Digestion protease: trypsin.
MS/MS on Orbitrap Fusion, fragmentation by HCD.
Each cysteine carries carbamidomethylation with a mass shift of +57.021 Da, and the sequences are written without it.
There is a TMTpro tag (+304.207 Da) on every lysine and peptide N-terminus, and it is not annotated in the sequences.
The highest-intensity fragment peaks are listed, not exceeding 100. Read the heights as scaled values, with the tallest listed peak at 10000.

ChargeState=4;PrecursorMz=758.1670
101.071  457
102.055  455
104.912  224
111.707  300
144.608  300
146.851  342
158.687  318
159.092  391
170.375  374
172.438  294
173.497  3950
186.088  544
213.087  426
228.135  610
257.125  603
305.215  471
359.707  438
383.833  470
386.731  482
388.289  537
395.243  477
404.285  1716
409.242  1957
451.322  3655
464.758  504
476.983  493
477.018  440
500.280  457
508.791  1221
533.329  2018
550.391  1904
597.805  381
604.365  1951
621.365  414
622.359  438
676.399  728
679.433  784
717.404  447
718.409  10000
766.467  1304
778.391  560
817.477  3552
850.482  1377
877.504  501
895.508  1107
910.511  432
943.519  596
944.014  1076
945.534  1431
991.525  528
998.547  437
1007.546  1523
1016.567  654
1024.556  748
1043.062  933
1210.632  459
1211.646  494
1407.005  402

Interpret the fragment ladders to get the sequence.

The 4+ precursor ion, m/z 758.1670, has neutral mass 3028.639 Da.

y ladder, starting at 19.018 for water plus a proton, read from the C-terminus:
y1 451.322: +432.304 = K(+304.21)
y2 550.391: +99.069 = V
y3 679.433: +129.042 = E
y4 766.467: +87.034 = S
y5 895.508: +129.041 = E
y6 1024.556: +129.048 = E
y7 1210.632: +186.076 = W
Gap from the last y ion to MH+: 1819.01 = a gap, not read here

b series, N-terminal residue first, counted from a proton (1.007):
b1 404.285: +403.278 = V with the terminal +304.21
b2 533.329: +129.044 = E
b3 604.365: +71.036 = A
b4 718.409: +114.044 = N
b5 817.477: +99.068 = V
b6 945.534: +128.057 = Q
b7 1016.567: +71.033 = A

b 1016.567 plus y 1210.632 differs from the neutral mass plus two protons by 803.45 = a gap, not read here

The steps fix VEANVQA[gap 803.45]WEESEVK, where a mass stands for residues that they leave open.

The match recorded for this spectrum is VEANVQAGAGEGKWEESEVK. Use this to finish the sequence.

803.45 Da is GAGEGK[TMTpro], whose residues add up to 803.446.
Total: 3028.629 Da calculated, 3028.639 Da from the precursor.

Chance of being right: 0.99
Peak identities: 101.071 imm. Q; 102.055 imm. E; 159.092 imm. W; 186.088 int AN; 228.135 int VQ; 257.125 int QAG; 305.215 intact tag; 404.285 b1; 451.322 y1; 533.329 b2; 550.391 y2; 604.365 b3; 676.399 int GEGK; 679.433 y3; 718.409 b4; 766.467 y4; 817.477 b5; 850.482 y9 2+; 877.504 y5-H2O; 895.508 y5; 910.511 b13 2+; 943.519 y11 2+; 944.014 y11 2+ iso1; 945.534 b6; 1007.546 y13 2+; 1016.567 b7; 1024.556 y6; 1043.062 y14 2+; 1210.632 y7